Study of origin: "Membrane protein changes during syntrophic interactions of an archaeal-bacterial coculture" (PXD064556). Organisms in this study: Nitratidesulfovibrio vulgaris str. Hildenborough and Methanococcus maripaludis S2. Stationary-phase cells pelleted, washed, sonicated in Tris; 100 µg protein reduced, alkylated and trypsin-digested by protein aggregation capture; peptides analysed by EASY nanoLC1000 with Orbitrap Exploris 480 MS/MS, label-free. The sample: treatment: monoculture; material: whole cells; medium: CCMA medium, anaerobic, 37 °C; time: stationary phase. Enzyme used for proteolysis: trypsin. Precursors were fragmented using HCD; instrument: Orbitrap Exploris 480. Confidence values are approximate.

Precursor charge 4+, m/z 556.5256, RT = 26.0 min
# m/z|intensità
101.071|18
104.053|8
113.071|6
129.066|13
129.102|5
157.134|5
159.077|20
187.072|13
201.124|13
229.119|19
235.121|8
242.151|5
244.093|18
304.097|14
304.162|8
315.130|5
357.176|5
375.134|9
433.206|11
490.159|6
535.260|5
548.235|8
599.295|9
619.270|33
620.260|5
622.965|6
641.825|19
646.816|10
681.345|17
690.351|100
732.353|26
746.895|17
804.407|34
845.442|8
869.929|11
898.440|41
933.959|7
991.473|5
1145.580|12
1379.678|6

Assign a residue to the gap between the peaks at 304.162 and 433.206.
Gap: 129.044 | Match: glutamate (E) | Residue mass: 129.043

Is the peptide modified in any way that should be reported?
None.

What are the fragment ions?
mz,ion
304.162,y2
433.206,y3
548.235,y4
619.270,y5
732.353,y6
845.442,y7
1145.580,y10
641.825,y11 2+
690.351,y12 2+
746.895,y13 2+
804.407,y14 2+
869.929,y15 2+
898.440,y16 2+
599.295,y16 3+
933.959,y17 2+
991.473,y18 2+
129.066,b2
242.151,b3
357.176,b4
681.345,y12-H2O 2+
101.071,a2
159.077,internal DA-CO
187.072,internal DA
201.124,internal LD-CO
229.119,internal LD
235.121,internal PH
244.093,internal DAG
304.097,internal GMD
375.134,internal DAGM
535.260,internal PHGDK
104.053,Imm-M

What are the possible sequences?
GALDAGMDIPHGDKIIADEER
Chance of being right: 0.99

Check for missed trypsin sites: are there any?
1 altogether: after K14.